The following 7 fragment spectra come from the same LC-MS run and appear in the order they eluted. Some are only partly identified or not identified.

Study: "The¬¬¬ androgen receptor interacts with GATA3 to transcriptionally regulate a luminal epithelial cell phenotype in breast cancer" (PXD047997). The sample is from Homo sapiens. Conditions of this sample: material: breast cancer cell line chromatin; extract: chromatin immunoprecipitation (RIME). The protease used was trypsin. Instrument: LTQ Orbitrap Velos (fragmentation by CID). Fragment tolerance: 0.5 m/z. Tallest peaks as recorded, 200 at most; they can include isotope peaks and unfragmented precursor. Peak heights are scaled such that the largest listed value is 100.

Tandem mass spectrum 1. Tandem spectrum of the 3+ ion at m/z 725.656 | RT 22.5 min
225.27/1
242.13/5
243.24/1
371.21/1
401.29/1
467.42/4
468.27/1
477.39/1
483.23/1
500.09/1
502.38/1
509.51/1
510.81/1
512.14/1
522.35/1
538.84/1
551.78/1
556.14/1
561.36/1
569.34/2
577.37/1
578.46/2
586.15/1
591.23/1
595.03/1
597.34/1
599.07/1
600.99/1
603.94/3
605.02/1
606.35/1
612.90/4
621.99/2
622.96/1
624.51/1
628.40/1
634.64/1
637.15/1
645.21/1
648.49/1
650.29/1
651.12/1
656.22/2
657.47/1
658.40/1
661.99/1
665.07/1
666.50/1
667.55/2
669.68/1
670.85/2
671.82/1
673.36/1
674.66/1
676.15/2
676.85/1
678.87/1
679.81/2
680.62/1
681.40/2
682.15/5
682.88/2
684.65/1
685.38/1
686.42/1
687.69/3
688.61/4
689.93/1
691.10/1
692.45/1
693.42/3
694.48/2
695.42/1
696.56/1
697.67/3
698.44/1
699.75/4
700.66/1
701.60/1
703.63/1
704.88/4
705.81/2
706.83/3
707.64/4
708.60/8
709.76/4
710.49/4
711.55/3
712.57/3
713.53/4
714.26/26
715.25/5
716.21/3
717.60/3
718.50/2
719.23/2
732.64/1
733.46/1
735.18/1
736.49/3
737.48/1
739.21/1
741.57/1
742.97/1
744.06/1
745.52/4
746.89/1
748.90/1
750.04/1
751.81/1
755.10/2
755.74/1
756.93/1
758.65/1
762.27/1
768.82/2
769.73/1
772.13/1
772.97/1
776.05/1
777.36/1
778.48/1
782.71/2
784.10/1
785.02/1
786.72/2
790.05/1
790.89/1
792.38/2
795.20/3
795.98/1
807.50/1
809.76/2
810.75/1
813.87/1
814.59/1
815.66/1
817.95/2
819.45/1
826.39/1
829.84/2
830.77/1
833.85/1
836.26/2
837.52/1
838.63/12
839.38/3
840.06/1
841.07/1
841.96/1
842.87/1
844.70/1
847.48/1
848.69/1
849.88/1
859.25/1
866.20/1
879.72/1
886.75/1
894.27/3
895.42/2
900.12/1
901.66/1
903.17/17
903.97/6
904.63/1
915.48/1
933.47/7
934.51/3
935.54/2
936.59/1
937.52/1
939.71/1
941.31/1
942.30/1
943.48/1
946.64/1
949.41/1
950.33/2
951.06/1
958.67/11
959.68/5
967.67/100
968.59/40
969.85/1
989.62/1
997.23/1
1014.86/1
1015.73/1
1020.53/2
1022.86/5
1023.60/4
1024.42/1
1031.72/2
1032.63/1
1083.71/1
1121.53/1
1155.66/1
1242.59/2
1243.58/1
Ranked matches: none found
Observed mass: 2173.946 Da

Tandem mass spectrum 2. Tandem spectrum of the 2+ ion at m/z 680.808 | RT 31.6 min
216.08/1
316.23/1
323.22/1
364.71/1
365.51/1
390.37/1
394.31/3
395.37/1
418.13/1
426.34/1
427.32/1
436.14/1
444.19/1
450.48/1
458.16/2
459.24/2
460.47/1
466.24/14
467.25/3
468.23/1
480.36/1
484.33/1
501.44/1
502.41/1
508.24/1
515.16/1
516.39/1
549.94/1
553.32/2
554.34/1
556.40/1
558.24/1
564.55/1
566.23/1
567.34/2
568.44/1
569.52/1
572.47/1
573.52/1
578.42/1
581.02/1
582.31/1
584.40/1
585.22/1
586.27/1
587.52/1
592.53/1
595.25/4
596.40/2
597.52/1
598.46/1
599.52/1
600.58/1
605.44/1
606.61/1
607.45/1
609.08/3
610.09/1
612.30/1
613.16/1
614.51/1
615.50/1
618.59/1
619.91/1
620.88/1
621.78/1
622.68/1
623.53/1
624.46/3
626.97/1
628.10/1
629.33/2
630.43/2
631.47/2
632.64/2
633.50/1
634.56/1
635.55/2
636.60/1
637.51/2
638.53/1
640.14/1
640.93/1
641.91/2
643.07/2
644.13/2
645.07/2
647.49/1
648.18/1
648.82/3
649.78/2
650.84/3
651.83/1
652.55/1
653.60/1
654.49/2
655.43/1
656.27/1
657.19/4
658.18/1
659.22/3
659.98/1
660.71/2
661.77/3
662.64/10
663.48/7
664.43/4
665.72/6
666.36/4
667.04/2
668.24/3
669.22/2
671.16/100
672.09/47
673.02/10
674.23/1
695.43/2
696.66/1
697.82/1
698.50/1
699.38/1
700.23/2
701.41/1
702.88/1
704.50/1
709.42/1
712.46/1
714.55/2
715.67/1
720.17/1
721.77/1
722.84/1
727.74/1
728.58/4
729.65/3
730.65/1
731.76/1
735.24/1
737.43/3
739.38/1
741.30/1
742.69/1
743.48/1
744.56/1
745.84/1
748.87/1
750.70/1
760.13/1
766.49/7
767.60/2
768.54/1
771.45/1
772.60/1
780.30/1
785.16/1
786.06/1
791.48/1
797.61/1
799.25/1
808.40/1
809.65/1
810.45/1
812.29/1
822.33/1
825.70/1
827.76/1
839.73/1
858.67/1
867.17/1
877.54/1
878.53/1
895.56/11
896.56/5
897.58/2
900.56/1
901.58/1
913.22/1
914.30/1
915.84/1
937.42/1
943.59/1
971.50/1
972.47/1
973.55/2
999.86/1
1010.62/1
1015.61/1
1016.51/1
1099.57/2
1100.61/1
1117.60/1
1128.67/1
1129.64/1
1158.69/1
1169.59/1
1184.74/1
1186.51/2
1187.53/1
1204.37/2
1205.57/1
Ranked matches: {"SGALDEAAAYQSR with a sodium ion in place of a proton (+21.982 Da); the site is not settled": "90%"}
Observed mass: 1359.601 Da
Matched peaks: [(466.24, "b5"), (895.56, "y8"), (766.49, "y7"), (896.56, "y8 isotope"), (595.25, "b6"), (666.36, "b7"), (737.43, "b8"), (609.08, "y11++"), (467.25, "b5 isotope"), (624.46, "y5"), (767.60, "y7 isotope"), (637.51, "y12++"), (596.40, "b6 isotope")]

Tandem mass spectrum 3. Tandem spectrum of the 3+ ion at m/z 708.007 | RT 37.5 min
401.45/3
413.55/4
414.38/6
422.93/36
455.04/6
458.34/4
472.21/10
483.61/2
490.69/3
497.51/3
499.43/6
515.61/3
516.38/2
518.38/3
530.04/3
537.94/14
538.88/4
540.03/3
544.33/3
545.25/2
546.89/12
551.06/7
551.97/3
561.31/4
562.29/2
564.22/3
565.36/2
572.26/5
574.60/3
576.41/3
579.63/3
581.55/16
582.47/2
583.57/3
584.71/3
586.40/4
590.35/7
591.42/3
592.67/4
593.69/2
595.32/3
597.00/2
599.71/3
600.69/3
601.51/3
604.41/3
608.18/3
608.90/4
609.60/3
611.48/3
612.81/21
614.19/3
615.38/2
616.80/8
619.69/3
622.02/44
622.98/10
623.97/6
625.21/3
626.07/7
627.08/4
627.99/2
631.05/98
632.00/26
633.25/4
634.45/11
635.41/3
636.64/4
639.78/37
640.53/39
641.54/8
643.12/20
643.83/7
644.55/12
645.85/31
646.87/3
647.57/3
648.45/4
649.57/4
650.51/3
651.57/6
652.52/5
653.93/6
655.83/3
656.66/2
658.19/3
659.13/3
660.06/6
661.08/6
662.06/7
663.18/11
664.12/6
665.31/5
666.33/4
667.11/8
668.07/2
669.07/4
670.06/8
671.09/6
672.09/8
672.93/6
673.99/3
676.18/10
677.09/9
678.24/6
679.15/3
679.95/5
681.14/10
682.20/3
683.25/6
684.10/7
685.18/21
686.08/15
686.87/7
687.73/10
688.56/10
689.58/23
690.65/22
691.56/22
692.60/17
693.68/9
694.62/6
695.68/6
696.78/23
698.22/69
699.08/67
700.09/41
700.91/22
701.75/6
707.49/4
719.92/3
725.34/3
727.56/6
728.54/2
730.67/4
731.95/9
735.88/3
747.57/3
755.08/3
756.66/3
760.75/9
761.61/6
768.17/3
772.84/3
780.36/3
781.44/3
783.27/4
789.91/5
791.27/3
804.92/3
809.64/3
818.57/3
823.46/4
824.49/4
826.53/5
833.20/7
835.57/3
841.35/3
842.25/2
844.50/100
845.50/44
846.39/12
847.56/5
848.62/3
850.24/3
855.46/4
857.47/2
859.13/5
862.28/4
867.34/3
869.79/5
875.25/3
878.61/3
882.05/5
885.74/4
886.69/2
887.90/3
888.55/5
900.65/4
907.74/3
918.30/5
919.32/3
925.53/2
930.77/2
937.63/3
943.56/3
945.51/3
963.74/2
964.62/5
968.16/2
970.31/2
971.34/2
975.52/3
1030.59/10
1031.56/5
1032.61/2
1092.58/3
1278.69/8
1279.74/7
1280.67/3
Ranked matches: unassigned
Observed mass: 2120.999 Da

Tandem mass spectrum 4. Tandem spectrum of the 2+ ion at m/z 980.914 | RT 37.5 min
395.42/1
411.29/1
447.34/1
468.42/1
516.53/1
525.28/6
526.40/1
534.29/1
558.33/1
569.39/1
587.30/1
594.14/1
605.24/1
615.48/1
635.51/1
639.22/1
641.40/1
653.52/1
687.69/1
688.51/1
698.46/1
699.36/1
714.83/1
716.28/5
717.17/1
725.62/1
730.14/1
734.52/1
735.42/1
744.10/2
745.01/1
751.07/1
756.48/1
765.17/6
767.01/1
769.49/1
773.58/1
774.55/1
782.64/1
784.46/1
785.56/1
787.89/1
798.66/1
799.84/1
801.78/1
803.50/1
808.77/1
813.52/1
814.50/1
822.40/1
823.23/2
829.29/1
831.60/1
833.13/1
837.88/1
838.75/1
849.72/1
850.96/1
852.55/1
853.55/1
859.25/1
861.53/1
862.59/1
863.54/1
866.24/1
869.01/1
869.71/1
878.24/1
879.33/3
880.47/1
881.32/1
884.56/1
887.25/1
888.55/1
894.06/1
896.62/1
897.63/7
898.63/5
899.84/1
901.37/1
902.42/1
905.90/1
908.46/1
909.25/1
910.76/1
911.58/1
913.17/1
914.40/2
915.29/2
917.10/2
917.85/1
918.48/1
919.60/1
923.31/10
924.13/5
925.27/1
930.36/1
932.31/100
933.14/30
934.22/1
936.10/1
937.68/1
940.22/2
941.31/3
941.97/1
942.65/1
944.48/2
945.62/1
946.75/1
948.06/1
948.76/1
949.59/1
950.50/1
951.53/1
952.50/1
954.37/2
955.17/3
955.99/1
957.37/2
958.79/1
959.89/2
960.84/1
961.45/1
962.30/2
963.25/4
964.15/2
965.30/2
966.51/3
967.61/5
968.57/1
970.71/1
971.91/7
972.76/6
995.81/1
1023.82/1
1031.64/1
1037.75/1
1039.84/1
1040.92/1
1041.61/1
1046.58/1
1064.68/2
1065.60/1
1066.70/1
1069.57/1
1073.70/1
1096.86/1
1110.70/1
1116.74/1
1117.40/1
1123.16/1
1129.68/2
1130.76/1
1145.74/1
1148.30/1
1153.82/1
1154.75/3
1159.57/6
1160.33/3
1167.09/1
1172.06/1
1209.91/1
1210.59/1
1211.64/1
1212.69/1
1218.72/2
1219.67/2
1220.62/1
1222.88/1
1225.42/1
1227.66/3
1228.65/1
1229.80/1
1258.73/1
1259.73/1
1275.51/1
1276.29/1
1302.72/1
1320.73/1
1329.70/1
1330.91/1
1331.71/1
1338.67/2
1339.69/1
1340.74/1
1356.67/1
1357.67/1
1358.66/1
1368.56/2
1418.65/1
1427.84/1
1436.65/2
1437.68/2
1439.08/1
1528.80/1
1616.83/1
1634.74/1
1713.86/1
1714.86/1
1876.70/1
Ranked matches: {"STEDTAEYS(ph)PFKGGYTK": "90%"}
Observed mass: 1959.813 Da
Order not fixed by the main ion series: S1-D4, T5-E7, Y8-K12, G13-K17
Matched peaks: [(932.31, "parent-H3PO4++"), (971.91, "parent-H2O++"), (525.28, "y5"), (765.17, "y13++"), (1227.66, "y10"), (526.40, "y5 isotope"), (1228.65, "y10 isotope")]

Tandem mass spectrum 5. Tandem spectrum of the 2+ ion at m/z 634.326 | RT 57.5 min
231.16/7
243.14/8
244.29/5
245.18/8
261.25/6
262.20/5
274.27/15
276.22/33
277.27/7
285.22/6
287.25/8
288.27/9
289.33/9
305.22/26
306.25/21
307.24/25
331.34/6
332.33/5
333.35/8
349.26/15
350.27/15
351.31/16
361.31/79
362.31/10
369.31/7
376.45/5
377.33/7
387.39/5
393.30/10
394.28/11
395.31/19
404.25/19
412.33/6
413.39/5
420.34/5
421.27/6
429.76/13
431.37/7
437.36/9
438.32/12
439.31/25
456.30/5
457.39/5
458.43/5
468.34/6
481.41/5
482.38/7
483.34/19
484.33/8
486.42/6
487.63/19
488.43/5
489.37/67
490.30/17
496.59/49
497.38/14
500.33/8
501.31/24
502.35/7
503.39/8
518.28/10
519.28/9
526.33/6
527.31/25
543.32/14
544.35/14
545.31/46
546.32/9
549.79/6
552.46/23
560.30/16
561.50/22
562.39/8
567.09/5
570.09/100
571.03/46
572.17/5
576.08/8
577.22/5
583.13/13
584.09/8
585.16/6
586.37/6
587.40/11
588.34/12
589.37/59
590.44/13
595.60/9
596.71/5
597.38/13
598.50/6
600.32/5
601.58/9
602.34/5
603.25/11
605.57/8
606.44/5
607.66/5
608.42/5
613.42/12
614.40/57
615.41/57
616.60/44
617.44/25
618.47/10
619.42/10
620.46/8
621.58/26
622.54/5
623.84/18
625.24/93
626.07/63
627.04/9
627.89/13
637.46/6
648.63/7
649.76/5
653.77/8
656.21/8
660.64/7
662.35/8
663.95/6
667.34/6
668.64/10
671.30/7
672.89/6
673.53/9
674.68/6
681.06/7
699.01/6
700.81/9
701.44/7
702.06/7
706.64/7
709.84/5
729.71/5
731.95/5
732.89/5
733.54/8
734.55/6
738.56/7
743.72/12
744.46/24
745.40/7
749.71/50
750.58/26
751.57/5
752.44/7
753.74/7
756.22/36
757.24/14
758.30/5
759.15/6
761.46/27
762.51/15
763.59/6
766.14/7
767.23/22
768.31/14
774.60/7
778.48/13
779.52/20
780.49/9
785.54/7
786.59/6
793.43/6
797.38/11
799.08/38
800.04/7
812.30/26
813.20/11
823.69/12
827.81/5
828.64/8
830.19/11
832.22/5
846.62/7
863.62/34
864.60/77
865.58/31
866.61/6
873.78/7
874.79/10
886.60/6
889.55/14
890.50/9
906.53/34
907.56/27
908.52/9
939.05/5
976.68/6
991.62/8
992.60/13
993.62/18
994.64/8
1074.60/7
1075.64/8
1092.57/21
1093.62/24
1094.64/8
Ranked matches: {"GAFQN(deam)LFQSVR": "95%"}
Observed mass: 1266.637 Da
Order not fixed by the main ion series: G1-F3, L6-F7
Matched peaks: [(625.24, "parent-H2O++"), (361.31, "y3"), (864.60, "y7"), (489.37, "y4"), (614.40, "b6-H2O"), (749.71, "y6"), (276.22, "b3"), (865.58, "y7 isotope"), (761.46, "b7-H2O"), (750.58, "y6 isotope"), (1093.62, "b10"), (501.31, "b5-H2O"), (779.52, "b7"), (404.25, "b4"), (490.30, "y4 isotope"), (762.51, "b7-H2O isotope"), (274.27, "y2"), (889.55, "b8-H2O"), (992.60, "y8"), (362.31, "y3 isotope"), (780.49, "b7 isotope"), (1075.64, "b10-H2O"), (1094.64, "b10 isotope")]

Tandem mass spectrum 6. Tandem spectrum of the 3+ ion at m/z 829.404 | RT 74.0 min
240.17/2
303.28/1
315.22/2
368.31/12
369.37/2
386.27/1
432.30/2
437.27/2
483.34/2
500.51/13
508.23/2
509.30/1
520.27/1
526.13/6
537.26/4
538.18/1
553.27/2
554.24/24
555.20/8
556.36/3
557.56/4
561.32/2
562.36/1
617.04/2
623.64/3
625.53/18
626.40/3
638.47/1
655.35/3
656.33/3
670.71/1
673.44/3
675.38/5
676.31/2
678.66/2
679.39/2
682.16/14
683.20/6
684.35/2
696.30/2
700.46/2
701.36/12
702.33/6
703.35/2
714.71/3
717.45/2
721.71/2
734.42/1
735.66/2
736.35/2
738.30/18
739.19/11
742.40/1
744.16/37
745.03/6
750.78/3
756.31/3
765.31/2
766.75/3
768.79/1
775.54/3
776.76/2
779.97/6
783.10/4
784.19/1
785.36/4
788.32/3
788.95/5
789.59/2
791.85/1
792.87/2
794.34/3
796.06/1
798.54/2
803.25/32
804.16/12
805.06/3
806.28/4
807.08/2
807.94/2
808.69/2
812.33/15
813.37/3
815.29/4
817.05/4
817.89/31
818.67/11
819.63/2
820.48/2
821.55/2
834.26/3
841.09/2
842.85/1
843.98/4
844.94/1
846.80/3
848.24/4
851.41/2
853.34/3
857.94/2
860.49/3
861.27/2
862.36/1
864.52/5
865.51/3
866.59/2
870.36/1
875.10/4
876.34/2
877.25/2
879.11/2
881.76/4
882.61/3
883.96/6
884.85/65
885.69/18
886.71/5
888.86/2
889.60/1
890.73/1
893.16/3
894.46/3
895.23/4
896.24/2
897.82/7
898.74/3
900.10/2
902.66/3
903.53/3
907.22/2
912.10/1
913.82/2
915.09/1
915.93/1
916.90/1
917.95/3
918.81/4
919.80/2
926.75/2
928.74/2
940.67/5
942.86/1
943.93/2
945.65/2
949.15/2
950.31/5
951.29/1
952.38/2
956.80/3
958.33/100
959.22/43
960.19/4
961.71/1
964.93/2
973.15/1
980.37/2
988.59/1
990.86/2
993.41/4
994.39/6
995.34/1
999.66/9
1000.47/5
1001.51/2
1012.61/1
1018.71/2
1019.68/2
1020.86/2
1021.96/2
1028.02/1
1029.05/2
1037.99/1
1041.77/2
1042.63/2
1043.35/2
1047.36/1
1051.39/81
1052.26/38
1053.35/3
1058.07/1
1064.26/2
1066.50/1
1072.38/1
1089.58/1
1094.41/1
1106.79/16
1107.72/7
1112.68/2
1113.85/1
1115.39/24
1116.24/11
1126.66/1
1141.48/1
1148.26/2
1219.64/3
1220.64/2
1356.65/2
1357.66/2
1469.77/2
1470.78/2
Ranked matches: {"EQQN(deam)AFYEILHLPNLNEEQR": "85%"}
Observed mass: 2485.190 Da
Order not fixed by the main ion series: E1-Q2, N4-A5, E8-I9, H11-L12, P13-N14, E18-R20
Matched peaks: [(958.33, "y15++"), (1051.39, "y17++"), (884.85, "y14++"), (744.16, "b12++ or y18+++"), (803.25, "y13++"), (1115.39, "y18++"), (554.24, "b5-H2O"), (625.53, "y10++"), (682.16, "y11++"), (500.51, "y8++"), (701.36, "b6-H2O or y17+++"), (368.31, "b3-H2O"), (999.66, "y8"), (1000.47, "y8 isotope"), (675.38, "y5"), (788.32, "y6"), (369.37, "b3-H2O isotope"), (432.30, "y3"), (561.32, "y4"), (676.31, "y5 isotope")]

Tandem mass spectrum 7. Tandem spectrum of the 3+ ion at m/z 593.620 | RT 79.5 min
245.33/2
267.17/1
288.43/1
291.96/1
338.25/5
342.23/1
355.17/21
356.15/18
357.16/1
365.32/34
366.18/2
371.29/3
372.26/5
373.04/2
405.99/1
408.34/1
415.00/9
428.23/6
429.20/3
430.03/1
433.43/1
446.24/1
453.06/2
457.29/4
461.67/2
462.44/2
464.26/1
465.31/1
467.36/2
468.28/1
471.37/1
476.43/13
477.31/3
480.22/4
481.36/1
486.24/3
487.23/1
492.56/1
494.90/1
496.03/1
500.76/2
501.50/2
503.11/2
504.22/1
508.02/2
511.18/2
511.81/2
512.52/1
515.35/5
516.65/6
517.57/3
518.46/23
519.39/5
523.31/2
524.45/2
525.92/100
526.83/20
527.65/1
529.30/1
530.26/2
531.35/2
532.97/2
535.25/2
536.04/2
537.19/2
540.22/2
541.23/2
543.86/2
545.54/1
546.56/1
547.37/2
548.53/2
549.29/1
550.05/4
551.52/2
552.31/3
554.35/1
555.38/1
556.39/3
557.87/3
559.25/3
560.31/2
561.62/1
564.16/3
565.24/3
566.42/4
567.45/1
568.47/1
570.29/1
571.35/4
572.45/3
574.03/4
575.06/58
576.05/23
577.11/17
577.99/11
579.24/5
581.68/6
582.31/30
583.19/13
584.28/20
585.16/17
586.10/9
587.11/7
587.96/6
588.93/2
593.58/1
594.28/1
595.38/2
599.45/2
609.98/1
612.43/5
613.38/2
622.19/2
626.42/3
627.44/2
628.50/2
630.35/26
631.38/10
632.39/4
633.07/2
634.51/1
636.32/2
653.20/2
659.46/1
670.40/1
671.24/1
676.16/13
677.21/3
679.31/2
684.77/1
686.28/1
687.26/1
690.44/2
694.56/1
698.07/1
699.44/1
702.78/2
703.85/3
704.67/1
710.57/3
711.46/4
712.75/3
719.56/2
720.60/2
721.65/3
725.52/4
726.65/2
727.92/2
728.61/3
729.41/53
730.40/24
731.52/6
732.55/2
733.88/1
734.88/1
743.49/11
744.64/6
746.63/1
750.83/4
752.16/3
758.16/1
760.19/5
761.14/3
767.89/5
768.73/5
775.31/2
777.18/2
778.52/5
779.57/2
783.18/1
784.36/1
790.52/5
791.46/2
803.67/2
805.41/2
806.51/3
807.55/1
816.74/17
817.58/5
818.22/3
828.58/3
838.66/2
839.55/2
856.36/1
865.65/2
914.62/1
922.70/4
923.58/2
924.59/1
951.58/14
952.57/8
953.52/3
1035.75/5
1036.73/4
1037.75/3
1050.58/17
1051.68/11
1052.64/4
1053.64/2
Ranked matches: {"MLYFAPDLVFN(deam)EYR": "98%"}
Observed mass: 1777.838 Da
Order not fixed by the main ion series: M1-A5, P6-L8, N11-E12, Y13-R14
Matched peaks: [(525.92, "b9++"), (729.41, "y5"), (365.32, "y5++"), (582.31, "y4"), (730.40, "y5 isotope"), (1050.58, "b9"), (951.58, "b8"), (583.19, "y4 isotope"), (476.43, "b8++"), (1051.68, "b9 isotope"), (415.00, "y6++"), (952.57, "b8 isotope"), (338.25, "y2"), (626.42, "b5"), (828.58, "y6")]